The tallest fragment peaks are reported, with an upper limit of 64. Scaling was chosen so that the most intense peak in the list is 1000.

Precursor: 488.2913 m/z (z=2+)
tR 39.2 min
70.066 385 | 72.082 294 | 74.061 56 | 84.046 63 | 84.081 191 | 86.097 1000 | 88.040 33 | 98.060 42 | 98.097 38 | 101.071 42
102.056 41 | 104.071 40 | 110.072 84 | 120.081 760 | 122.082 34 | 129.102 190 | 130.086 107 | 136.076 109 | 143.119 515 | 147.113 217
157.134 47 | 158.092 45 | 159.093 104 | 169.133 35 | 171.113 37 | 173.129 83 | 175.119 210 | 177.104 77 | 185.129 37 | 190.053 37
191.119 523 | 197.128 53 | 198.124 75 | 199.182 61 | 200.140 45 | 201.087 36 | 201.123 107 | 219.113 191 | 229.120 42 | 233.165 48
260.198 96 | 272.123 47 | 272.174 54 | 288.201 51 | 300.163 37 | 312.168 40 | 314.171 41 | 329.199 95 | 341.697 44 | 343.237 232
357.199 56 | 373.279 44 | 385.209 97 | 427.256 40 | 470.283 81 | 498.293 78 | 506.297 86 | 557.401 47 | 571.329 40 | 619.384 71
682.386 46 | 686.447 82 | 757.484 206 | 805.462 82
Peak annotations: 86.097 Imm-L/I | 143.119 a1 | 70.066 Imm-P | 72.082 Imm-V | 343.237 y3 | 147.113 y1 | 84.081 Imm-K-NH3 | 129.102 y1-H2O | 136.076 Imm-Y | 130.086 y1-NH3 | 159.093 Imm-W | 329.199 a2 | 506.297 y4 | 805.462 y6 | 470.283 b3 | 619.384 y5 | 357.199 b2 | 197.128 internal PV | 171.113 b1 | 169.133 internal PV-CO
Possible sequences:
1. [Carbamidomethyl]-LWIYPVK, probability 0.90
Modifications: carbamidomethylation on the N-terminus
Theoretical neutral mass: 974.5589 Da
Mass error: +9.3 ppm
Matched intensity: 50%

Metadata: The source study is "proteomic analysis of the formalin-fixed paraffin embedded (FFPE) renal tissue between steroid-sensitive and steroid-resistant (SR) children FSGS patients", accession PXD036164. The sample was sourced from Homo sapiens. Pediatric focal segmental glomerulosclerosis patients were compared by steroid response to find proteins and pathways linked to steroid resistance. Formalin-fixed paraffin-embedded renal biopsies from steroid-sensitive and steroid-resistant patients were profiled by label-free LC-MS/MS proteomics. Conditions of this sample: material: kidney biopsy, formalin-fixed paraffin-embedded; clinical group: focal segmental glomerulosclerosis (children). The protease here was trypsin. Instrument used: Q Exactive HF. Fragmentation used: HCD.